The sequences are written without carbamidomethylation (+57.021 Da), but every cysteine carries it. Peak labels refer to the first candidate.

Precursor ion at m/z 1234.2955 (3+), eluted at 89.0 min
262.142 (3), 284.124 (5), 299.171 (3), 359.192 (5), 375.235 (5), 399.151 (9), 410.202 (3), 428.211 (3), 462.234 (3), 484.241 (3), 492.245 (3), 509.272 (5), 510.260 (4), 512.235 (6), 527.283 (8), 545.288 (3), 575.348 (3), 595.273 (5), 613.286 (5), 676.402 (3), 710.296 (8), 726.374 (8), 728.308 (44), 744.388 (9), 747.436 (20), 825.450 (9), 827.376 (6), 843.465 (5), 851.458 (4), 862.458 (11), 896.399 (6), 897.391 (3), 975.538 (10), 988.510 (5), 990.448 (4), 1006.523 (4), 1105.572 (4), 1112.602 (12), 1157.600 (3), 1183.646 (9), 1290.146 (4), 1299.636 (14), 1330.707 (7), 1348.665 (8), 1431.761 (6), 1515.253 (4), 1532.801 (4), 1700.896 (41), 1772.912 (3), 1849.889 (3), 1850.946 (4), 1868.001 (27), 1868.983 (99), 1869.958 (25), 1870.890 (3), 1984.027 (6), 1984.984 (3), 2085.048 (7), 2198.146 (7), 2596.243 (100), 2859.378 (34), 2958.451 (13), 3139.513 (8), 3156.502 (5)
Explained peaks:
ion	m/z
y3 +LSR	375.235
y5 +TV	575.348
y6 +T	676.402
y7 +A	747.436
y8 +D	862.458
y9 +L	975.538
y10 +H	1112.602
y11 +A	1183.646
y12 +F	1330.707
y13 +T	1431.761
y14 +T	1532.801
y16 +PA	1700.896
y18 +PA	1868.983
y19 +D	1984.027
y20 +T	2085.048
y21 +L	2198.146
y25	2596.243
b4	359.192
b6 +SV	545.288
b8 +QA	744.388
b9 +V	843.465
b10 +Y	1006.523
b11 +V	1105.572
y18-H2O	1850.946
y25-NH3++	1290.146
y30-NH3	3139.513
b5-H2O	428.211
b6-H2O	527.283
b8-H2O	726.374
b9-H2O	825.450
b10-H2O	988.510
internal PAD	284.124
internal VQA	299.171
internal PADD	399.151
internal QAVY	462.234
internal PADDL	512.235
internal PADDLT	613.286
Proposed sequence: GSITSVQAVYVPADDLTDPAPATTFAHLDATTVLSR
Confidence: near certain
Alternative assignments: -
Monoisotopic mass: 3699.8632 Da | Mass error: +0.4 ppm | Matched intensity: 65% | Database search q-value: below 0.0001 | Observed mass: 3699.865 Da | Residues the ladder does not order: G1-T4, S5-V6, Q7-A8, P12-D15, P19-A20, P21-A22, T32-V33, L34-R36

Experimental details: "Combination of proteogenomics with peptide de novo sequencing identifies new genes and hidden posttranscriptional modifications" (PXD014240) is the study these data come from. Sample origin: Sordaria macrospora. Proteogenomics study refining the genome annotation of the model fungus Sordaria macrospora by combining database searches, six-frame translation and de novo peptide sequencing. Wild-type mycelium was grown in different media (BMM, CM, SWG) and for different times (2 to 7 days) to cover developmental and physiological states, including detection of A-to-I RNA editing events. The sample: strain: R19027 (wild type); genotype: wild type; genome: PRJNA391581; material: mycelium; time: 7 days; medium: BMM liquid medium; method: trypsin digestion, pH 8. The enzyme used for digestion was trypsin.